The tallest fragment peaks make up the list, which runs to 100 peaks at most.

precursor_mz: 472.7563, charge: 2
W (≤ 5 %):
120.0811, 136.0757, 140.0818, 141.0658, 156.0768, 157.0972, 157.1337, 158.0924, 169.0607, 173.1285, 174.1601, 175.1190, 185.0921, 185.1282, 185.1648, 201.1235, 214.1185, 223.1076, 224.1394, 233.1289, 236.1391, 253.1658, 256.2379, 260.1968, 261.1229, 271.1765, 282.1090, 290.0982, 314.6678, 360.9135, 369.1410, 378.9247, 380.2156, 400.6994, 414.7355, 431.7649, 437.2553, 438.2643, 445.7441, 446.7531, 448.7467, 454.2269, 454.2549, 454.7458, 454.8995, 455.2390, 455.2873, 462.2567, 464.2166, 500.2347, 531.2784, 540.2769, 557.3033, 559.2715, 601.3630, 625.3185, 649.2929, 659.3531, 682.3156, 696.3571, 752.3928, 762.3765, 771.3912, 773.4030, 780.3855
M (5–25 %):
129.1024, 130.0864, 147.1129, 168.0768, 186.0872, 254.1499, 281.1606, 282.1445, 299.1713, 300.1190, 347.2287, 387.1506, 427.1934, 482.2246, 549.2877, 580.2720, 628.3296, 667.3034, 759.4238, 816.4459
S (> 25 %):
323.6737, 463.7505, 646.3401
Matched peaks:
- y1, 147.1129
- y2, 260.1968
- y3, 347.2287
- y4, 462.2567
- y5, 549.2877
- y6, 646.3401
- y6²⁺, 323.6737
- y7, 759.4238
- y7²⁺, 380.2156
- y8, 816.4459
- b2, 186.0872
- b3, 299.1713
- y1-H2O, 129.1024
- y1-NH3, 130.0864
- y5-H2O, 531.2784
- y6-H2O, 628.3296
- y6-H2O²⁺, 314.6678
- b2-H2O, 168.0768
- b2-NH3, 169.0607
- b3-H2O, 281.1606
- b3-NH3, 282.1445
- b6-H2O, 580.2720
- b7-H2O, 667.3034
- b8-H2O, 780.3855
- a2, 158.0924
- a3, 271.1765
- precursor-H2O²⁺, 463.7505
- int. PS-CO, 157.0972
- int. SI-CO, 173.1285
- int. PS, 185.0921
- int. SI, 201.1235
- int. PSD-H2O, 282.1090
- int. SDS, 290.0982
- int. PSD, 300.1190
- int. PSDS, 387.1506
- int. PSDSI, 500.2347
Possible sequences: {"QGLPSDSIK": "99%"}
PTMs: none
Formula: C40H69N11O15
Mass error: +0.6 ppm
Matched intensity: 81%
Bonds covered: 8 of 8
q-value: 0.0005
Observed mass: 943.498 Da

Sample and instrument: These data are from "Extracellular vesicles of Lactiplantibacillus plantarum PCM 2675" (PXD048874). Protein cleavage by trypsin. The mass spectrometer used for acquisition was Q Exactive HF.